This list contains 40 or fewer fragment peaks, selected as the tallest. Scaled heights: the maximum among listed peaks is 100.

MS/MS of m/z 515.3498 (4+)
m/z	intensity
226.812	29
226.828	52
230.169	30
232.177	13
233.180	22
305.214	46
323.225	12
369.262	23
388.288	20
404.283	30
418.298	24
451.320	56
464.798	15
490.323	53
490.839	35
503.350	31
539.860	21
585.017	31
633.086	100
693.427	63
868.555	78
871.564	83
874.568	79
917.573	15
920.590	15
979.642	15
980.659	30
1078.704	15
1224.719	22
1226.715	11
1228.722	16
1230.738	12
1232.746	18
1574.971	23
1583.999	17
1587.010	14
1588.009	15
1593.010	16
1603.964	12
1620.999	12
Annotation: 451.320 y1; 490.839 y3++; 369.262 b1++; 979.642 b3; 490.323 b3++; 1078.704 b4; 539.860 b4++; 305.214 tag ion
Shortlist:
1) [TMTpro]-K[TMTpro]IEVPK[TMTpro]K[TMTpro] [0.95]
Modifications: a TMTpro tag on the N-terminus, a TMTpro tag on K1, a TMTpro tag on K6 and a TMTpro tag on K7
Chemical formula: C71[13C]28H172N14[15N]8O22
Precursor error: -0.9 ppm
Explained intensity: 22%
Bond coverage: 4 of 6

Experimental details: Proteins were cut into peptides with trypsin. Recorded on Orbitrap Fusion Lumos.